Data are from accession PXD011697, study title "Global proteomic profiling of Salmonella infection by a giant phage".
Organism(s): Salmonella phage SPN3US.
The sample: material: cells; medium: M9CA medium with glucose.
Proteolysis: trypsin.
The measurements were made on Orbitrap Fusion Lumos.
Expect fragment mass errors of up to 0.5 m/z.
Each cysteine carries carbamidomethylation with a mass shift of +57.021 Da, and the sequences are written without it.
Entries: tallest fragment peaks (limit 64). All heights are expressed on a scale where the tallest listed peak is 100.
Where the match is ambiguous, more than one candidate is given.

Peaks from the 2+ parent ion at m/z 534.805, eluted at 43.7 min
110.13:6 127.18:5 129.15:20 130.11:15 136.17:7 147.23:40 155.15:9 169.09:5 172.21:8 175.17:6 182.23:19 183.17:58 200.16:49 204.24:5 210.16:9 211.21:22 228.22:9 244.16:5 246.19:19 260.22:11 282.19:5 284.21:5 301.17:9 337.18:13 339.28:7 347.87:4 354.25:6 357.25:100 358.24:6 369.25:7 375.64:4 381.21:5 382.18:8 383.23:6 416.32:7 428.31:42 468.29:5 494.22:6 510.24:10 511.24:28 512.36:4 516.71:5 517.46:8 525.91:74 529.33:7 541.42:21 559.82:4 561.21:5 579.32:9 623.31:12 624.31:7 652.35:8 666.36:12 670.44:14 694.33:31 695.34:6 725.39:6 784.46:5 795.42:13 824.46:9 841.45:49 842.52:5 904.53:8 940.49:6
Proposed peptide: QVGNELAPLK
Estimated confidence: 99%
Chemical formula: C47H81N13O15; Share of listed intensity explained: 65%; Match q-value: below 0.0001; Order not fixed by the main ion series: none
Peak identities:
110.13 6 ?
127.18 5 ?
129.15 20 y1-H2O
130.11 15 ?
136.17 7 ?
147.23 40 y1
155.15 9 ?
169.09 5 ?
172.21 8 ?
175.17 6 ?
182.23 19 ?
183.17 58 ?
200.16 49 a2
204.24 5 ?
210.16 9 b2-H2O
211.21 22 b2-NH3
228.22 9 b2
244.16 5 ?
246.19 19 ?
260.22 11 y2
282.19 5 ?
284.21 5 ?
301.17 9 ?
337.18 13 ?
339.28 7 y3-H2O
347.87 4 ?
354.25 6 ?
357.25 100 y3
358.24 6 y3 isotope
369.25 7 ?
375.64 4 ?
381.21 5 b4-H2O
382.18 8 b4-NH3
383.23 6 ?
416.32 7 ?
428.31 42 y4
468.29 5 ?
494.22 6 ?
510.24 10 b5-H2O
511.24 28 b5-NH3
512.36 4 b5-NH3 isotope
516.71 5 ?
517.46 8 ?
525.91 74 precursor-H2O 2+
529.33 7 ?
541.42 21 y5
559.82 4 ?
561.21 5 ?
579.32 9 ?
623.31 12 b6-H2O
624.31 7 ?
652.35 8 y6-H2O
666.36 12 ?
670.44 14 y6
694.33 31 b7-H2O
695.34 6 ?
725.39 6 ?
784.46 5 y7
795.42 13 ?
824.46 9 y8-NH3
841.45 49 y8
842.52 5 y8 isotope
904.53 8 b9-H2O
940.49 6 y9